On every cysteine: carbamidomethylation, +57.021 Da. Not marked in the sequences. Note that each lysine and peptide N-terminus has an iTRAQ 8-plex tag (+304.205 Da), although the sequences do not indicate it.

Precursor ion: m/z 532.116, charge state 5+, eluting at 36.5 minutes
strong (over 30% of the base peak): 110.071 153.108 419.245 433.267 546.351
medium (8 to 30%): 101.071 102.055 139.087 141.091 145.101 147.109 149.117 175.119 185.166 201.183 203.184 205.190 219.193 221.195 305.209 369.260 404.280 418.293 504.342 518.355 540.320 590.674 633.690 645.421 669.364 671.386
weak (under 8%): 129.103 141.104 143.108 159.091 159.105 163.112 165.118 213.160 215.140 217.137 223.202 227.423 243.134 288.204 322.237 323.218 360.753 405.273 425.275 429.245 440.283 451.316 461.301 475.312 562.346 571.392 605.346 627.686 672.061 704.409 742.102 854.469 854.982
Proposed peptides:
* QIVLEKEETEELKR (prob. 0.99)
Chemical formula: C96[13C]21H202N29[15N]3O36
Share of listed intensity explained: 39%
Bond coverage: 10 of 13
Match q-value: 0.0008
Organism: Capra hircus
Measured neutral mass: 2655.544 Da
Residues whose order the peaks leave open: T9-E10, L12-K13
Fragment matches:
175.12: y1
360.75: y3^2
425.28: y4^2
540.32: y6^2
669.36: y8^2
590.67: y9^3
633.69: y10^3
671.39: y11^3
704.41: y12^3
742.10: y13^3
433.27: b1
546.35: b2
645.42: b3
405.27: a1
518.36: a2
101.07: Q immonium
102.06: E immonium
305.21: tag ion

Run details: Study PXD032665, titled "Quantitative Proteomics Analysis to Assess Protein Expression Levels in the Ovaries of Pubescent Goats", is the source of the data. Organism: Capra hircus. Conditions of this sample: strain: Anhui white goat; material: ovary; itraq mix: prepubertal and pubertal ovaries. Enzyme used for proteolysis: trypsin. Acquired on Q Exactive HF.